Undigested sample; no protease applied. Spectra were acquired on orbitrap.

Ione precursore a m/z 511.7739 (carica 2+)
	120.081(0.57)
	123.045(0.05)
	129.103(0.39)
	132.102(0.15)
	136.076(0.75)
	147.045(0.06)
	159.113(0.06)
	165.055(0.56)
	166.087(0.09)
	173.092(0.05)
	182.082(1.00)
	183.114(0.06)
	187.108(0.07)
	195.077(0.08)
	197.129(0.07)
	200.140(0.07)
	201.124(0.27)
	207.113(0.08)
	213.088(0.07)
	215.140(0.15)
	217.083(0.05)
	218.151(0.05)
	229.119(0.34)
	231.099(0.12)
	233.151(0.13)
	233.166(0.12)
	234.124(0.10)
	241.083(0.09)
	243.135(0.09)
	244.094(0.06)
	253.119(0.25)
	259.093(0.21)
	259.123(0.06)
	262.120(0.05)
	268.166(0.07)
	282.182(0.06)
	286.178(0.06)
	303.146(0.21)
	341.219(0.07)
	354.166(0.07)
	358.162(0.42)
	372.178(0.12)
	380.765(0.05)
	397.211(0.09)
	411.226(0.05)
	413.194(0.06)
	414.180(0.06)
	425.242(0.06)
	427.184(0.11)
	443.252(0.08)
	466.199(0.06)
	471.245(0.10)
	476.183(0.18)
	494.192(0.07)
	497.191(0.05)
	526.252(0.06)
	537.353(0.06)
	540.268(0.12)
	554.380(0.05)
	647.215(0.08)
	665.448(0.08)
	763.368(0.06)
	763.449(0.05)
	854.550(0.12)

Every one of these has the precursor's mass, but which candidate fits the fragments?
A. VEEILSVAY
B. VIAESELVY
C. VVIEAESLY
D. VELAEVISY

A; VEEILSVAY. The b and y ion matches total 5 for A, 1 for B, 1 for C and 2 for D.

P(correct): 99%
Peak labels: 136.076 [imm(Y)], 182.082 [y1], 201.124 [a2], 229.119 [b2], 253.119 [y2], 354.166 [int EEI-H2O], 358.162 [b3], 372.178 [int EEI], 443.252 [a4], 471.245 [b4]